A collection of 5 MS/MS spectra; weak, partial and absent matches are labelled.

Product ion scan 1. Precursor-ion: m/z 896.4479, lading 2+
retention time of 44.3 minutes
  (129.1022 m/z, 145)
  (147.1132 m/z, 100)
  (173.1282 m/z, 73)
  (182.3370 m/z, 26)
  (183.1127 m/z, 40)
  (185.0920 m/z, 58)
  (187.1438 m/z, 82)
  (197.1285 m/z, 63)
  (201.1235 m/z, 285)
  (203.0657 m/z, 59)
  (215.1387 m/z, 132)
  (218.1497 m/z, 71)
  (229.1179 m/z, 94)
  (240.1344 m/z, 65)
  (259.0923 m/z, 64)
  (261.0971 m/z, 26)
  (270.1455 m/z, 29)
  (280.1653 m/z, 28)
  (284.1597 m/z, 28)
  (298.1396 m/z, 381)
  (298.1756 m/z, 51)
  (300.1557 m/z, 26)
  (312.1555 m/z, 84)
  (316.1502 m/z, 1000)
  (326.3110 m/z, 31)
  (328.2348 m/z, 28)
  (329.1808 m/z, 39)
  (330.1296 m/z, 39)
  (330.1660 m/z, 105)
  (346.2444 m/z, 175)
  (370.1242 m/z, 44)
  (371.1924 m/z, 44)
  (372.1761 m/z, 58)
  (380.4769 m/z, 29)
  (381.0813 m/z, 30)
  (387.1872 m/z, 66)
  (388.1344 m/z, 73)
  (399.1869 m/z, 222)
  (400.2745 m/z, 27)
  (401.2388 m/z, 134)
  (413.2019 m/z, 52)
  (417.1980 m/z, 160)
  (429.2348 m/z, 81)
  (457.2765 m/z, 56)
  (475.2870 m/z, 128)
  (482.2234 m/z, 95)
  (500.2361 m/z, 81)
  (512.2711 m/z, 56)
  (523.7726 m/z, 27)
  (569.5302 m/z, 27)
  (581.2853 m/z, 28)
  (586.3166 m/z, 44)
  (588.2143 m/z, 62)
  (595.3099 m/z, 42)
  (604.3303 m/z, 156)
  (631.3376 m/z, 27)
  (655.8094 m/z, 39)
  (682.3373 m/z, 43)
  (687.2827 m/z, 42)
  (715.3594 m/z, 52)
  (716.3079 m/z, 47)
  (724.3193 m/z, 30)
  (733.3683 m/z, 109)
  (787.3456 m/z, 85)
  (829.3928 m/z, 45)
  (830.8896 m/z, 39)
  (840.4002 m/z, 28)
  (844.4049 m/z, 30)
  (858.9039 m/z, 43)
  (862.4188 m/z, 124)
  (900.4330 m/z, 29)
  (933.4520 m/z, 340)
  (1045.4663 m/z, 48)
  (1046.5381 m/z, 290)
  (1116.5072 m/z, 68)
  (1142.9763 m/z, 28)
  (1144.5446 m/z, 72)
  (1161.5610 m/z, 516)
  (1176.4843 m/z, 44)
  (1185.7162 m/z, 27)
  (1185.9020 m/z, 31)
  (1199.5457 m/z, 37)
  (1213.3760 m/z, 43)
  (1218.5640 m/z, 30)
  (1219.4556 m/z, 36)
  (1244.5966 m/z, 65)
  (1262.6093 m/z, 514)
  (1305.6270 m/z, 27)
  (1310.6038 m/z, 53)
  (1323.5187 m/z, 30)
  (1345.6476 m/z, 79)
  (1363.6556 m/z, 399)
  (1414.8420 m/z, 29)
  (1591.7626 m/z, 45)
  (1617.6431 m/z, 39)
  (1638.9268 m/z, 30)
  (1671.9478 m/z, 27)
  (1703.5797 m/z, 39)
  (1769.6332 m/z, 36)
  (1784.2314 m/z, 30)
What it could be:
1. ISDLTTN(+0.98)LAEEEEKAK, probability 0.99
Marked peaks: 316.1502 (b3+); 1161.5610 (y10+); 1262.6093 (y11+); 1363.6556 (y12+); 298.1396 (b3-H2O+); 933.4520 (y8+); 1046.5381 (y9+); 201.1235 (b2+); 346.2444 (y3+); 417.1980 (internal SDLT); 604.3303 (y5+); 129.1022 (y1-H2O+); 401.2388 (a4+); 215.1387 (internal LT); 475.2870 (y4+); 862.4188 (y7+); 733.3683 (y6+); 330.1660 (internal DLT); 147.1132 (y1+); 229.1179 (internal DL); 312.1555 (internal DLT-H2O); 187.1438 (internal LT-CO); 429.2348 (b4+); 1345.6476 (y12-H2O+); 388.1344 (internal EEE); 173.1282 (a2+); 1144.5446 (y10-NH3+); 218.1497 (y2+); 387.1872 (internal EEK); 1244.5966 (y11-H2O+); 259.0923 (internal EE); 197.1285 (internal LT-H2O); 203.0657 (internal SD); 457.2765 (y4-H2O+); 512.2711 (b5-H2O+); 715.3594 (y6-H2O+); 1591.7626 (y14+); 586.3166 (y5-H2O+); 370.1242 (internal EEE-H2O); 682.3373 (y12++); 183.1127 (b2-H2O+); 330.1296 (internal AEE); 329.1808 (internal EKA); 844.4049 (y7-H2O+); 581.2853 (y10++); 328.2348 (y3-H2O+); 523.7726 (y9++); 300.1557 (internal N(+0.98)LA)

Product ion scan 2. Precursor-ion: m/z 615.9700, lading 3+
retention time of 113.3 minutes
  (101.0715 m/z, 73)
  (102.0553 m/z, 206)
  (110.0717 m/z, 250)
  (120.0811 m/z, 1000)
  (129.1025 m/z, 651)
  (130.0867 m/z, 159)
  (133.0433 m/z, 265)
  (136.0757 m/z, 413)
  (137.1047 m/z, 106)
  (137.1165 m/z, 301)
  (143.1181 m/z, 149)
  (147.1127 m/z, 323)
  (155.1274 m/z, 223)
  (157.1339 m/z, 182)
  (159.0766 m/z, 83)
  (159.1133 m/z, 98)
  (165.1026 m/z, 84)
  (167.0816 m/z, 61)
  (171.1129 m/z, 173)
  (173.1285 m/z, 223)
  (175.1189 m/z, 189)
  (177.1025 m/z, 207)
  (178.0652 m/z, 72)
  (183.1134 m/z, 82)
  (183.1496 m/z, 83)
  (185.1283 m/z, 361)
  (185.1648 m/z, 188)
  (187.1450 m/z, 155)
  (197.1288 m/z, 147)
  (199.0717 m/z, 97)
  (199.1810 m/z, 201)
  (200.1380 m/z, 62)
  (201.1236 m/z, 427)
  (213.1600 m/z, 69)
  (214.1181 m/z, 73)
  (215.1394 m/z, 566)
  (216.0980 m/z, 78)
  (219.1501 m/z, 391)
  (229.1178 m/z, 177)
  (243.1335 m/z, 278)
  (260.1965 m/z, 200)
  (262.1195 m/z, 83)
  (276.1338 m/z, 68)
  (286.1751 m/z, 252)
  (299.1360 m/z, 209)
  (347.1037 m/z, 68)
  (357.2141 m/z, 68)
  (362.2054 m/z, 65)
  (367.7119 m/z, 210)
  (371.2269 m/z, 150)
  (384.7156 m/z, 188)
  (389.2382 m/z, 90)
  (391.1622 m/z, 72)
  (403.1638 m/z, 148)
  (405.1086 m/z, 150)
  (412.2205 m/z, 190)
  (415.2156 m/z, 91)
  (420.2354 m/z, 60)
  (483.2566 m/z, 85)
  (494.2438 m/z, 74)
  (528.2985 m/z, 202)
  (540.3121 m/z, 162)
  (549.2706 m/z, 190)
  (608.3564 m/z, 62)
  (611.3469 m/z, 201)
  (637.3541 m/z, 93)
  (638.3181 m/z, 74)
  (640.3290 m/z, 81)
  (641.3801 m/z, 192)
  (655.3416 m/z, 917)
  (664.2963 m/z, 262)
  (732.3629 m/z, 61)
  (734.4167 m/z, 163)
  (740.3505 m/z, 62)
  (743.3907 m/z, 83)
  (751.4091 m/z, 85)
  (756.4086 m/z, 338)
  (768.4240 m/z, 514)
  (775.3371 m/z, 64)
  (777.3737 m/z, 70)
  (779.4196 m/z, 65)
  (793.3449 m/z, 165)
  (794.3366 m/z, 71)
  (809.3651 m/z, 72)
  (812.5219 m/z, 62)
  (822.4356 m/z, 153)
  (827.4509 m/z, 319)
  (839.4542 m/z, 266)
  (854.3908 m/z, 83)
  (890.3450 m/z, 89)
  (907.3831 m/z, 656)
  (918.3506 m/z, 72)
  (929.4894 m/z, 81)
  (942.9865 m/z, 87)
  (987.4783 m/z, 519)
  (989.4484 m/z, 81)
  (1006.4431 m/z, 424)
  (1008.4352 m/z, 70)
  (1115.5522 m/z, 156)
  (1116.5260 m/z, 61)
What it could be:
1. DLKPSNLAVNEDC(+57.02)ELK isolated at M+1, probability 0.85
Marked peaks: 655.3416 (b6+); 907.3831 (y7+); 129.1025 (y1-H2O+); 768.4240 (b7+); 201.1236 (a2+); 1006.4431 (y8+); 147.1127 (y1+); 839.4542 (b8+); 133.0433 (imm C(cam)); 664.2963 (y5+); 299.1360 (internal PSN); 102.0553 (imm E); 260.1965 (y2+); 412.2205 (internal PSNL); 549.2706 (y4+); 384.7156 (b7++); 229.1178 (b2+); 793.3449 (y6+); 130.0867 (y1-NH3+); 822.4356 (b8-NH3+); 371.2269 (y3-H2O+); 405.1086 (internal EDC(+57.02)); 403.1638 (internal C(+57.02)EL); 389.2382 (y3+); 890.3450 (y7-NH3+); 483.2566 (internal PSNLA); 638.3181 (b6-NH3+); 357.2141 (b3+); 775.3371 (y6-H2O+); 420.2354 (b8++)

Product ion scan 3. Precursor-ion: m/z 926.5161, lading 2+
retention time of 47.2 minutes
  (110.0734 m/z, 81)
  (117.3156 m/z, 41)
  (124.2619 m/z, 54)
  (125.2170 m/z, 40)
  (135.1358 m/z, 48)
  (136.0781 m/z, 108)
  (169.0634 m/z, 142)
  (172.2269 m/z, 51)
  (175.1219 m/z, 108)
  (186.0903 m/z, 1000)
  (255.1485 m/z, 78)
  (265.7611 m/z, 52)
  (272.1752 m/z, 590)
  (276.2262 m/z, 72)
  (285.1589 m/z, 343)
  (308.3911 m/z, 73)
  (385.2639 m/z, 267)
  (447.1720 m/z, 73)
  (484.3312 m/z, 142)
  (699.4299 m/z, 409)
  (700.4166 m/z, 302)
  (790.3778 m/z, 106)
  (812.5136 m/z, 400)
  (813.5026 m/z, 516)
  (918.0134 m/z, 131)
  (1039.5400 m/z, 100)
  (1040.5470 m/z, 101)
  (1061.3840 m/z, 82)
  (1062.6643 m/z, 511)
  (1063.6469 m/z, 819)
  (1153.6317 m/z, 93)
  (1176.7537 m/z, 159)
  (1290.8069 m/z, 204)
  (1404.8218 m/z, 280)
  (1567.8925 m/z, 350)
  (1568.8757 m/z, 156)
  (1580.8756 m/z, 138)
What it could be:
1. GQVYN(+0.98)NLHLLSQVLPR, probability 0.65
2. GQVYNN(+0.98)LHLLSQVLPR, probability 0.30
Marked peaks, assuming the first: 186.0903 (b2+); 272.1752 (y2+); 1062.6643 (y9+); 699.4299 (y6+); 812.5136 (y7+); 1567.8925 (y13+); 285.1589 (b3+); 1404.8218 (y12+); 385.2639 (y3+); 169.0634 (b2-NH3+); 484.3312 (y4+); 1580.8756 (b14+); 918.0134 (precursor-NH3++); 136.0781 (imm Y); 175.1219 (y1+); 790.3778 (b7+); 1040.5470 (b9+); 1153.6317 (b10+); 110.0734 (imm H); 255.1485 (y2-NH3+)

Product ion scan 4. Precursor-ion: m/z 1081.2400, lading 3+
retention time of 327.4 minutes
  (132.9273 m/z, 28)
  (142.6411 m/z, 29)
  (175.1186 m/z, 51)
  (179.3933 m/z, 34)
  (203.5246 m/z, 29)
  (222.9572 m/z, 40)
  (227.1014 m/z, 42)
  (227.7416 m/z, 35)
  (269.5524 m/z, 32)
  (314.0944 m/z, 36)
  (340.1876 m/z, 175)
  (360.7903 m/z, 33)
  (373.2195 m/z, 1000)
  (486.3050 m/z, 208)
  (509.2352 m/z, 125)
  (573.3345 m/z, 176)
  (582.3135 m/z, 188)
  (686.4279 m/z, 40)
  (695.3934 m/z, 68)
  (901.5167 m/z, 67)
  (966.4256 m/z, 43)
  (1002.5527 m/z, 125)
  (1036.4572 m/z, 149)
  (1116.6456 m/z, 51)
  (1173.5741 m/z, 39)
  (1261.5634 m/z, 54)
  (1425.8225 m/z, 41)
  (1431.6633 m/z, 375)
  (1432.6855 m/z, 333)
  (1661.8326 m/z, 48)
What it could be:
1. PGGPEAPETEAPQGIPELIELLTSQISIPTR isolated at M+1, probability 0.90
Marked peaks: 373.2195 (y3+); 1431.6633 (b15+); 486.3050 (y4+); 582.3135 (internal PELIE); 573.3345 (y5+); 340.1876 (internal IPE); 1036.4572 (b11+); 509.2352 (b6+); 1002.5527 (y9+); 695.3934 (internal PELIEL); 901.5167 (y8+); 1261.5634 (b13+); 175.1186 (y1+); 227.1014 (internal PE); 686.4279 (y6+)

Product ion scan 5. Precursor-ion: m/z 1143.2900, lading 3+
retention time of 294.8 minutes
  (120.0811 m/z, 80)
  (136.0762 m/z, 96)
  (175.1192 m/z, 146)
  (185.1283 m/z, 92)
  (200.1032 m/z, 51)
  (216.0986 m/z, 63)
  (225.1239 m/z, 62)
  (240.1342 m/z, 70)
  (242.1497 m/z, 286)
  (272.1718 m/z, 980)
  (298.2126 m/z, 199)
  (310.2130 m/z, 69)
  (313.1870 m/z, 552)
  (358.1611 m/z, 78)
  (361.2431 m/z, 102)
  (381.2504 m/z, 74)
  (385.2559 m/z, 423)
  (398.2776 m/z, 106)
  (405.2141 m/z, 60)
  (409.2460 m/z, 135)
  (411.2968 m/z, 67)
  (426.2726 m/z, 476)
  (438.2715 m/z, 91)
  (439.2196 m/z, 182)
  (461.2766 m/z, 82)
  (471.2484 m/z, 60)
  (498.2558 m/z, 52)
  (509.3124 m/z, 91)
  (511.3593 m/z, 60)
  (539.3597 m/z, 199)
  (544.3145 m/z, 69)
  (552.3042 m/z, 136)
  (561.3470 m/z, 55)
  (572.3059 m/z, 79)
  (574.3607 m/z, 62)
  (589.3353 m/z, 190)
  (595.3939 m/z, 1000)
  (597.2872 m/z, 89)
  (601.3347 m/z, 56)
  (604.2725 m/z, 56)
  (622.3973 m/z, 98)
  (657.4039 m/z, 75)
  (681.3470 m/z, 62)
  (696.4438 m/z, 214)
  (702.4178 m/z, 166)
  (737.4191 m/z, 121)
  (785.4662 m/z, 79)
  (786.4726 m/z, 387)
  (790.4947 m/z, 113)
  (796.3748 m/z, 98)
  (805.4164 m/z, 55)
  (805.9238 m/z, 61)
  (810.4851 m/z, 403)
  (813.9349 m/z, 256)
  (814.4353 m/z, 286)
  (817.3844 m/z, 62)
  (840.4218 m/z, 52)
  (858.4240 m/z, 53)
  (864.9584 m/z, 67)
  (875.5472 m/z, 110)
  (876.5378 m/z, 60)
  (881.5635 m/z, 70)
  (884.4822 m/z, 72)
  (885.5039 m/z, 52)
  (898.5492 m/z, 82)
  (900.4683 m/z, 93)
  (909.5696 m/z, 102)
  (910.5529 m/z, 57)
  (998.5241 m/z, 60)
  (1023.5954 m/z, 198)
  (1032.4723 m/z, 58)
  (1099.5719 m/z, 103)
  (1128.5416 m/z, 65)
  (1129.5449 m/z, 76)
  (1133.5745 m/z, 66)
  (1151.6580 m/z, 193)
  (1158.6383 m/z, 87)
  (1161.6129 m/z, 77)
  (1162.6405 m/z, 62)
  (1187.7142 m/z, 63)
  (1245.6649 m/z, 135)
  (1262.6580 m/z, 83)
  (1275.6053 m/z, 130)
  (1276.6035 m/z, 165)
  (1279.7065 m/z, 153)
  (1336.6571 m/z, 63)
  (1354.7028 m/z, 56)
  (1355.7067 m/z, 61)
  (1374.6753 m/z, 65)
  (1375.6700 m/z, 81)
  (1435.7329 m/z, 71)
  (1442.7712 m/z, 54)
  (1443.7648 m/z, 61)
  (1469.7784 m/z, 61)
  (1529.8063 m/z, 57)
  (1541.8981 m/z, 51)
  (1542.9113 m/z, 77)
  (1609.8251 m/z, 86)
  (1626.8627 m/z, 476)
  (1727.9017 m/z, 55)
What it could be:
1. LQALIYPVLQALDFNTPSYQQNVNTPILPR isolated at M+1, probability 0.85
Marked peaks: 595.3939 (y5+); 272.1718 (y2+); 313.1870 (b3+); 1626.8627 (y14+); 426.2726 (b4+); 385.2559 (y3+); 810.4851 (y7+); 242.1497 (b2+); 814.4353 (y14++ iso1); 813.9349 (y14++); 696.4438 (y6+); 539.3597 (b5+); 298.2126 (internal ALI); 1023.5954 (y9+); 1151.6580 (y10+); 702.4178 (b6+); 1279.7065 (y11+); 175.1192 (y1+); 409.2460 (b4-NH3+); 398.2776 (a4+); 622.3973 (internal PVLQAL); 136.0762 (imm Y); 185.1283 (internal AL); 438.2715 (internal PVLQ); 509.3124 (internal PVLQA); 1609.8251 (y14-NH3+); 461.2766 (internal ALIY); 898.5492 (b8+); 120.0811 (imm F); 1435.7329 (y25-H2O++); 310.2130 (internal PVL); 216.0986 (internal NT); 225.1239 (b2-NH3+); 1443.7648 (y12+ iso1); 805.9238 (y14-NH3++ iso1); 511.3593 (a5+); 1529.8063 (y13+); 1354.7028 (y24-NH3++); 604.2725 (internal PSYQQ); 805.4164 (y14-NH3++); 1727.9017 (y15+); 1442.7712 (y12+); 200.1032 (internal QA)

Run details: The sample analysed here came from Homo sapiens. The peptides result from digestion with trypsin. Fragmented using HCD.